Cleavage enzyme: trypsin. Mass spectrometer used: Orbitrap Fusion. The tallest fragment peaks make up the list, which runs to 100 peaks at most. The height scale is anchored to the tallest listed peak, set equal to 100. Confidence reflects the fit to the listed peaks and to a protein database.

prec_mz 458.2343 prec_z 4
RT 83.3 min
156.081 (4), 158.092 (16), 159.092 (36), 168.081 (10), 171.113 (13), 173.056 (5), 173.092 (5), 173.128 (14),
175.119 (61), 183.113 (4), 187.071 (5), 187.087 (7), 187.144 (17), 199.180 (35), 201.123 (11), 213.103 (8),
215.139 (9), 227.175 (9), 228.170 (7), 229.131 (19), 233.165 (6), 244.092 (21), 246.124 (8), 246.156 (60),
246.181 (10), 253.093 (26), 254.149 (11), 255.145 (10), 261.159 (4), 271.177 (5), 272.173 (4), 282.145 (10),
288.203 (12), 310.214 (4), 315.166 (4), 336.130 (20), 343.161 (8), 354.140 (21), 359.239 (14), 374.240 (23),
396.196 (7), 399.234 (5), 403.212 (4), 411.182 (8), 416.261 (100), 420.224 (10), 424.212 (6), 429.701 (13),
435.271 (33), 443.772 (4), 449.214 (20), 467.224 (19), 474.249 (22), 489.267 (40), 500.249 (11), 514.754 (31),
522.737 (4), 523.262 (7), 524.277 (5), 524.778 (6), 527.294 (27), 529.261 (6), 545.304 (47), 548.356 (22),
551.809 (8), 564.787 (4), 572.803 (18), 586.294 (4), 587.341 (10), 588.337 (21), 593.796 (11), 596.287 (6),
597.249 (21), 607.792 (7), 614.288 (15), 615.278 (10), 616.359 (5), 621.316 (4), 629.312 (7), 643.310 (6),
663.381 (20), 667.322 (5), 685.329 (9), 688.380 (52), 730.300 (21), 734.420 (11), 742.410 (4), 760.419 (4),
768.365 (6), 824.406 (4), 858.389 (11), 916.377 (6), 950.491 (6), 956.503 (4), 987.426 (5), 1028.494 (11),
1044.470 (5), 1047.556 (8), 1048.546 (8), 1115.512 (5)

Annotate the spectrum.
y1+ 175.119
y2+ 246.156
y3+ 359.239
y4+ 416.261
y5+ 545.304
b2+ 171.113
b5+ 529.261
b9+ 1028.494
b9++ 514.754
b10++ 607.792
b11++ 643.310
y1-NH3+ 158.092
y2-NH3+ 229.131
y4-NH3+ 399.234
y5-H2O+ 527.294
DDRL internal 500.249
imm. W 159.092

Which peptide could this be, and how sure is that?
  GLKDDDRLDWAEGIAR	secure, 99%
Another precursor seems to contribute: DHTIFATVDGAVK (3+), giving y2+ 246.181, b2+ 253.093, b3+ 354.140, y4+ 374.240, b4+ 467.224, y5+ 489.267, y6+ 588.337, b6+ 685.329, y8+ 760.419